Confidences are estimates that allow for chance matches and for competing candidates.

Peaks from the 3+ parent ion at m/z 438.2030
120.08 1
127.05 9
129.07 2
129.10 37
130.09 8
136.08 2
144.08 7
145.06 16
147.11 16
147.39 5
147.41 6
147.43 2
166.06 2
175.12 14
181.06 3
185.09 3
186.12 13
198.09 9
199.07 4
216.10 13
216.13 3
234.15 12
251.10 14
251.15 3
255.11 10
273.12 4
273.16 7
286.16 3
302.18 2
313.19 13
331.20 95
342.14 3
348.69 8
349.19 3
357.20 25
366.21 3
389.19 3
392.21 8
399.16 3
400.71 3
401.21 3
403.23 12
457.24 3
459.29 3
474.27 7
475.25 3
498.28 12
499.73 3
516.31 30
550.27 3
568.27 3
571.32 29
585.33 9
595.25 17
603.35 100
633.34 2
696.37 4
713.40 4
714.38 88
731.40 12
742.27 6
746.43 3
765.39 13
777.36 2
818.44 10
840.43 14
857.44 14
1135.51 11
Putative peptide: LHNDDM(ox)PALDR (90%)
Modified residues: oxidation on M6
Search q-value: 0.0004
Protein: gamma-glutamylcyclotransferase (LOC113501843, A0A7E5WEU5)
Position in protein: 90-100
Organism: Trichoplusia ni
Order taken from the database: L1-H2, N3-D5, L9-D10
Matched peaks: 175.12 y1 | 403.23 y3 | 474.27 y4 | 571.32 y5 | 286.16 y5^2 | 251.15 b2 | 595.25 b5 | 742.27 b6 | 273.12 y2-17 | 457.24 y4-17 | 1135.51 y10-64

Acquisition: The study's record names Spodoptera frugiperda and Trichoplusia ni. Sample details: strain: High Five; material: cells; extract: tryptic peptides, high pH reversed-phase prefractionated; method: MaxQuant Andromeda peak list, HCD FTMS. The sample was digested using trypsin. Fragment m/z values are singly charged equivalents where a charge could be assigned, and as recorded otherwise.